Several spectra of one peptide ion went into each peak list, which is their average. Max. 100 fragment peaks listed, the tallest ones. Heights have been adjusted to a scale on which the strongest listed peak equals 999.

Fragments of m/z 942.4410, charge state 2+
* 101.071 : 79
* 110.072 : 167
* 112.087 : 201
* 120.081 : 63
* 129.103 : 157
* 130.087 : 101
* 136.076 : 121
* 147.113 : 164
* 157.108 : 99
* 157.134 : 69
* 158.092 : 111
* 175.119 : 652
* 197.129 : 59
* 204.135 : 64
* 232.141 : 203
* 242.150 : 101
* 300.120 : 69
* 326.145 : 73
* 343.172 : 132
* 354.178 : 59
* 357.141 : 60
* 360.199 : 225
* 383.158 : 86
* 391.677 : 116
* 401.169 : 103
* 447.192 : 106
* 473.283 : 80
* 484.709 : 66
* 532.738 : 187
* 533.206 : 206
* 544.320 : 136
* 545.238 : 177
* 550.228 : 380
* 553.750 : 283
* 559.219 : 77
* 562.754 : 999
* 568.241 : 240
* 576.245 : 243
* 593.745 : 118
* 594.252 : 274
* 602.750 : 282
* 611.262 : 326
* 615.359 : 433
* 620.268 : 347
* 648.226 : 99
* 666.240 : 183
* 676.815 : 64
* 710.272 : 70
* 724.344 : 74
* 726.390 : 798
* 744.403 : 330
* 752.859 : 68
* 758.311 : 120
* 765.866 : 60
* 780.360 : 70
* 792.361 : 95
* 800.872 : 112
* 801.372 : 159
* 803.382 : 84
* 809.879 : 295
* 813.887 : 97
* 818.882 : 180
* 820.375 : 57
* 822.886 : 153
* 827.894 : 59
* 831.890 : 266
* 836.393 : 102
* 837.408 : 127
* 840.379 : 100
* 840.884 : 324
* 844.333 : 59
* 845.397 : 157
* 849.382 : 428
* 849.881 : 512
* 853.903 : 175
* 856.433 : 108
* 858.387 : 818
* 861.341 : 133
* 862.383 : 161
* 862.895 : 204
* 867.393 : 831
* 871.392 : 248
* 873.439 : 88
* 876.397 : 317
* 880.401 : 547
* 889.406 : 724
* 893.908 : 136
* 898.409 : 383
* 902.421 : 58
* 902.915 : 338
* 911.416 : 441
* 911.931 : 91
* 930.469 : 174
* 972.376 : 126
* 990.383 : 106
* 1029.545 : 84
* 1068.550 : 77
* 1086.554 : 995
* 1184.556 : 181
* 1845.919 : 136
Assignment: DTTTIIDGVGEEAAIQGR with a potassium ion in place of a proton (+37.956 Da); the site is not settled
ID confidence: 99%
Identified fragments: 101.071 -> Imm-Q; 112.087 -> Imm-R-NH3; 157.108 -> y1-H2O; 158.092 -> y1-NH3; 175.119 -> y1; 232.141 -> y2; 343.172 -> y3-NH3; 360.199 -> y3; 401.169 -> EEAA internal; 473.283 -> y4; 544.320 -> y5; 615.359 -> y6; 726.390 -> y7-H2O; 744.403 -> y7; 873.439 -> y8; 930.469 -> y9; 1068.550 -> y11-H2O; 1086.554 -> y11; 1184.556 -> y12-NH3

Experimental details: The biological material was derived from Escherichia coli. MS2 fragmentation method: HCD.